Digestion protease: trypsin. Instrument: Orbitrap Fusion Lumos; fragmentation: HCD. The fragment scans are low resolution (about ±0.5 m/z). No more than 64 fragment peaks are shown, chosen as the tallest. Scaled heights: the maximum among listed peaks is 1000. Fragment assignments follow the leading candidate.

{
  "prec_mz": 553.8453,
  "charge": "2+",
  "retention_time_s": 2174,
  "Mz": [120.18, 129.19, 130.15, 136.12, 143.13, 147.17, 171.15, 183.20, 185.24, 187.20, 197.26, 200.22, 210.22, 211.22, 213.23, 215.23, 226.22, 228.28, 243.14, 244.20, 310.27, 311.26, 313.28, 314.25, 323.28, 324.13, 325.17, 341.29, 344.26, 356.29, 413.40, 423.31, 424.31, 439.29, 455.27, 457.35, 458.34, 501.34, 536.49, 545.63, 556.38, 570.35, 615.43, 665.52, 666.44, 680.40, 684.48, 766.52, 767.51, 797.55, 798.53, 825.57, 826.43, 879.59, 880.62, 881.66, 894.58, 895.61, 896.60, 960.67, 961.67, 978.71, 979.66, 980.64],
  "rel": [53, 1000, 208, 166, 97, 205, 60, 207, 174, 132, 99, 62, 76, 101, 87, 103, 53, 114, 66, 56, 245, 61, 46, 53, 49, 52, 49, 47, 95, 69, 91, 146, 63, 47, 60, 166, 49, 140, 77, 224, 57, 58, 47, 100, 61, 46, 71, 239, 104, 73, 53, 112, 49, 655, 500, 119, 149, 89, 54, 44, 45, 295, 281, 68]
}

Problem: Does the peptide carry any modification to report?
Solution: No reportable modification.

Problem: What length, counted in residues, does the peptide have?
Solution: The peptide is 9 residues long.

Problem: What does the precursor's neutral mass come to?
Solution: The neutral mass is 1105.676 Da, from (m/z − 1.00728) × 2.

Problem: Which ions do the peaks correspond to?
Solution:
- 147.17: y1 +K
- 310.27: y2 +Y
- 423.31: y3 +L
- 665.52: y5 +LE
- 766.52: y6 +T
- 879.59: y7 +L
- 978.71: y8 +V
- 228.28: b2 +KV
- 341.29: b3 +L
- 684.48: b6 +TLE
- 797.55: b7 +L
- 129.19: y1-H2O
- 961.67: y8-NH3
- 210.22: b2-H2O
- 211.22: b2-NH3
- 323.28: b3-H2O
- 200.22: a2
- 313.28: a3
- 136.12: Y immonium
- 767.51: y6 iso1

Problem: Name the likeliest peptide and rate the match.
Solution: {"KVLTLELYK": "99%"}